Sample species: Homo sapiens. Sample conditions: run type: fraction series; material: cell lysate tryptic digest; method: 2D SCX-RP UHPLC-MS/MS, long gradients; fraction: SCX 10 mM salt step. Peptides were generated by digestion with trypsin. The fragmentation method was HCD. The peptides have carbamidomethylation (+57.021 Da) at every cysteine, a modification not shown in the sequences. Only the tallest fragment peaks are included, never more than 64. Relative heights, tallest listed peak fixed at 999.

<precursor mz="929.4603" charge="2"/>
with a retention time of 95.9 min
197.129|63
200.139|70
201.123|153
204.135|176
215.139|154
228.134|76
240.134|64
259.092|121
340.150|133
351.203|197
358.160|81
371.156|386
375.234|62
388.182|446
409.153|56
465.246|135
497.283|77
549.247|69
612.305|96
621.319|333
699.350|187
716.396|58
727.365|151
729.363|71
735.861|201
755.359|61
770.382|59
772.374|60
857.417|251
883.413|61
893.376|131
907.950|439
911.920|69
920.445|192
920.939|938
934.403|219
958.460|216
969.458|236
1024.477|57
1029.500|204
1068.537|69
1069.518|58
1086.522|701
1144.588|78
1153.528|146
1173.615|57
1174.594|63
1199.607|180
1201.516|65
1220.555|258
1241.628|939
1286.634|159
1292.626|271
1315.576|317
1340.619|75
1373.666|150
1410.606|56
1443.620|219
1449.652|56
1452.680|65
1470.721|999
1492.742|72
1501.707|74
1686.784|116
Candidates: {"(carb)-KTDPSSLGATSASFNFGK": "99%"}
Modifications: carbamylation on the N-terminus
Mass error: +8.4 ppm
Species: Homo sapiens
Neutral mass: 1856.906 Da
Stretches of unproven order: T2-D3, G17-K18
Peak identities: 1470.721 y15, 920.939 parent-NH3++, 1086.522 y11, 388.182 b3, 371.156 b3-NH3, 857.417 y8, 958.460 y9, 1029.500 y10, 735.861 y15++, 351.203 y3, 920.445 parent-H2O++, 699.350 y6, 1199.607 y12, 204.135 y2, 1286.634 y13, 201.123 int. SL, 1373.666 y14, 465.246 y4, 1686.784 y17, 612.305 y5, 755.359 b7-NH3, 883.413 b9-NH3, 772.374 b7, 770.382 y7